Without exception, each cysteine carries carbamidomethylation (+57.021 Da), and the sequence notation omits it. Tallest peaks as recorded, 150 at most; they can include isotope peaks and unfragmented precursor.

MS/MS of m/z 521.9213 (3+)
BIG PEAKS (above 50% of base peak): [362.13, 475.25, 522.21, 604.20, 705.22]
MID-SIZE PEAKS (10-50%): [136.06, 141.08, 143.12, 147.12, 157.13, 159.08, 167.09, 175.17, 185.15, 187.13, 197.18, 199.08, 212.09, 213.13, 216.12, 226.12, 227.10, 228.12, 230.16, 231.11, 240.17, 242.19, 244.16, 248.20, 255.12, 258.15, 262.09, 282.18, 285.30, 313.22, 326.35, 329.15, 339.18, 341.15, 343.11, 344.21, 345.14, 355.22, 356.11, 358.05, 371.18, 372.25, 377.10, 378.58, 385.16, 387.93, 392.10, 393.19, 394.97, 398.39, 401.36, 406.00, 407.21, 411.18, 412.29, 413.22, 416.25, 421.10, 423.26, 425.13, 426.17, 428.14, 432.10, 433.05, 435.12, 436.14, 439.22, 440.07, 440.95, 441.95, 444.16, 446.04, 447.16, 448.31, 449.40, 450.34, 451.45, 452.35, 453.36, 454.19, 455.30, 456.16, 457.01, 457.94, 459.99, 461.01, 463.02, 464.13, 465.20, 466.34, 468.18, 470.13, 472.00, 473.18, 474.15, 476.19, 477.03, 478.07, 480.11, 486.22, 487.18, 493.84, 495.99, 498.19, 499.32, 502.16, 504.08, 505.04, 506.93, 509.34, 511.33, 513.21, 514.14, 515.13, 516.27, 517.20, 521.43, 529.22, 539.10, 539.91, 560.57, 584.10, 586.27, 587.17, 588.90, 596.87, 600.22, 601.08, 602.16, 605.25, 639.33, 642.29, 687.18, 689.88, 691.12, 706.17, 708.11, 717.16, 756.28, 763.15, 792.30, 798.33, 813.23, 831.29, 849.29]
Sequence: IKEDNN[Deamidated]GSTEINTK - high, 98%
PTMs: deamidation on N6 | Formula: C63H106N18O28 | Error: -0.2 ppm | Matched intensity: 20% | Bonds covered: 12 of 13 | Precursor neutral mass: 1562.742 Da
Ions assigned:
m/z 147.12: y1+
m/z 242.19: b2+
m/z 248.20: y2+
m/z 362.13: y3+
m/z 371.18: b3+
m/z 468.18: b4-H2O+
m/z 475.25: y4+
m/z 476.19: y4+ iso1
m/z 486.22: b4+
m/z 539.91: y10++
m/z 600.22: b5+
m/z 604.20: y5+
m/z 605.25: y5+ iso1
m/z 705.22: y6+
m/z 706.17: y6+ iso1
m/z 792.30: y7+
m/z 849.29: y8+

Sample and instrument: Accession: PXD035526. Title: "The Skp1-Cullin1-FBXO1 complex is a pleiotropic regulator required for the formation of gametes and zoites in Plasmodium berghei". Biological source: Plasmodium berghei anka. The study examines the role of the SKP1/Cullin1/FBXO1 E3 ubiquitin ligase complex across Plasmodium berghei development. These runs are anti-HA co-immunoprecipitations of HA-tagged complex components (for example RBX1, SKP1, FBXO1, FBXL2, CDPK1) from purified gametocytes or ookinetes, compared with untagged wild-type controls, to identify interacting proteins. Formaldehyde-fixed parasites lysed in RIPA, anti-HA magnetic bead immunoprecipitation, on-bead urea reduction/alkylation and trypsin digestion, C18 desalting; nanoLC-ESI-MS/MS DDA on Q Exactive Plus or Orbitrap Fusion Lumos, 90 min C18 gradient. Recorded for this sample: strain: ANKA; extract: anti-HA co-immunoprecipitation. Fragments were measured at unit resolution, so match them within 0.5 m/z.